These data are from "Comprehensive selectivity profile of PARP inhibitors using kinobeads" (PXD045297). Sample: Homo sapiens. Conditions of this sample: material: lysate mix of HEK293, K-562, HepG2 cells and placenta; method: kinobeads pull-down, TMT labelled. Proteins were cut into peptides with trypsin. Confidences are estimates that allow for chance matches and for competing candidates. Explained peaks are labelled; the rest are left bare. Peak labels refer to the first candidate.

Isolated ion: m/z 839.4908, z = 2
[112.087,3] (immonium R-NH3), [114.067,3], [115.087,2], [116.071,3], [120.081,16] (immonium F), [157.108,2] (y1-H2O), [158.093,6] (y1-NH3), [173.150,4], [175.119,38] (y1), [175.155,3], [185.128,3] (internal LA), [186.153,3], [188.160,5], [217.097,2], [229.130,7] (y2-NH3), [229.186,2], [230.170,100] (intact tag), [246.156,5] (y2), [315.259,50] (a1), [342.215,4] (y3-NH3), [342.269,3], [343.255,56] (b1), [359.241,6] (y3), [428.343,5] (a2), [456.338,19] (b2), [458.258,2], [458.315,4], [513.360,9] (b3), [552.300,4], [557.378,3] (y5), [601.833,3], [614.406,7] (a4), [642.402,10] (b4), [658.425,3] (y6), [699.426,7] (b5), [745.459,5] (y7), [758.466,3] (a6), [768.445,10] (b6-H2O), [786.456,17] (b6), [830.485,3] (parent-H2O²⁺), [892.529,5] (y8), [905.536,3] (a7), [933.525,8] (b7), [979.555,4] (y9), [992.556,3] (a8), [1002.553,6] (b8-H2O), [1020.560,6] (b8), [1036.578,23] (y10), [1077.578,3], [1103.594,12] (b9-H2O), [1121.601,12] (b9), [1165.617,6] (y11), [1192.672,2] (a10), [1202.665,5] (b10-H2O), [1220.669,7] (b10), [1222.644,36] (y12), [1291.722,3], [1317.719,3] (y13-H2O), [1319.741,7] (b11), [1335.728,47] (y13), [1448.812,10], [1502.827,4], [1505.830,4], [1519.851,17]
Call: [TMT6plex]-ILGEGSFSTVVLAR 0.99
Mods: a TMT 6/10/11-plex tag on the N-terminus
Chemical formula: C73[13C]4H129N18[15N]O22
Calculated monoisotopic mass: 1676.9664 Da
Mass error: +0.4 ppm
Explained intensity: 87%
Cleavages seen: 13 of 13
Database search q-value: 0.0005
Precursor neutral mass: 1676.967 Da
Residues the ladder does not order: none